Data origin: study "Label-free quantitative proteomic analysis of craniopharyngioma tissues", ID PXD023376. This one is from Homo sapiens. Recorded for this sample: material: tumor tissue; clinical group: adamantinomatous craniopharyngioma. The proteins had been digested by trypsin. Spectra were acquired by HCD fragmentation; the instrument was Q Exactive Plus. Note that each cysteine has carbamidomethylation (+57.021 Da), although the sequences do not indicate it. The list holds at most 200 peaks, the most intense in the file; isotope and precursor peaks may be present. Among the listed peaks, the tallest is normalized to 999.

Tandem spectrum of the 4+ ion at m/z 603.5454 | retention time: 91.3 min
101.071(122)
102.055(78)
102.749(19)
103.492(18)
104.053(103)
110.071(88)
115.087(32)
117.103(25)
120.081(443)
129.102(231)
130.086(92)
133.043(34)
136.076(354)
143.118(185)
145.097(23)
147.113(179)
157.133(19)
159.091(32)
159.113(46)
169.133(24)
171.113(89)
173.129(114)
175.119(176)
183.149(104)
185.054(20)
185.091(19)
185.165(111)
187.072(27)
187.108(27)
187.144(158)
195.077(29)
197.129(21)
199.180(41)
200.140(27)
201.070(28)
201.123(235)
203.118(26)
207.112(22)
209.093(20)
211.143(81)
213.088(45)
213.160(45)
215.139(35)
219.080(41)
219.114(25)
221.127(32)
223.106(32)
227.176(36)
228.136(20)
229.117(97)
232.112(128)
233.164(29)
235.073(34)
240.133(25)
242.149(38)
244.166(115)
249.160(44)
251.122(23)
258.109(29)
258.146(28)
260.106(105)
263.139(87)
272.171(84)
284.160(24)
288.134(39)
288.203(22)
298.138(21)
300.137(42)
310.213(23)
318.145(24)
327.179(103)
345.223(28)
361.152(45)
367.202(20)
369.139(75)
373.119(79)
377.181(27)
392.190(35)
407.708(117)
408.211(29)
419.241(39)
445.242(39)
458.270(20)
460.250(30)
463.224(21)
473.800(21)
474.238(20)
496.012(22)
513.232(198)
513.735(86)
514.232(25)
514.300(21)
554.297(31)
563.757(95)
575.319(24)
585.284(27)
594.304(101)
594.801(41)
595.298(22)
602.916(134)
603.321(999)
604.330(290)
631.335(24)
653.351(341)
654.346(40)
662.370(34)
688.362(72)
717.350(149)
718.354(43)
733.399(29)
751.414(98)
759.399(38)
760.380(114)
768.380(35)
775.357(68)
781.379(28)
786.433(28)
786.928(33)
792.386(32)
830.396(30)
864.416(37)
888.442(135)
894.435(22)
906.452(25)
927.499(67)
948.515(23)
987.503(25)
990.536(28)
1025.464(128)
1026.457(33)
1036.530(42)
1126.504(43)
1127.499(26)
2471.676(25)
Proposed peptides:
* KSPSPGYPLVCVTPCDPHFPR, confident
Mods: only the fixed ones
Chemical formula: C108H163N29O30S2
Error: -1.5 ppm
Matched intensity: 31%
Backbone bonds with an ion: 11 of 20
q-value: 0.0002
Source protein: Extracellular matrix organizing protein FRAS1 (FRAS1, Q86XX4)
Protein's organism: Homo sapiens
Observed mass: 2410.152 Da
Order not shown by the fragments: K1-G6, V10-V12, P14-C15, P17-H18
Fragment matches: imm F at 120.081, imm Y at 136.076, y5 at 653.351, y8(2+) at 513.232, y1 at 175.119, b7 at 717.350, y8 at 1025.464, b8(2+) at 407.708, y5(2+) at 327.179, y9(2+) at 563.757, imm H at 110.071, y8(2+)+i at 513.735, y2 at 272.171, internal PCD at 373.119, b9 at 927.499, internal CVT at 361.152, b7+i at 718.354, y9 at 1126.504, y3 at 419.241, y6 at 768.380, imm C(cam) at 133.043, b6 at 554.297, b8(2+)+i at 408.211, b11-17(2+) at 585.284, y9+i at 1127.499, y8(2+)+2i at 514.232, b5-18(2+) at 240.133, internal PGY at 318.145, internal PLV at 310.213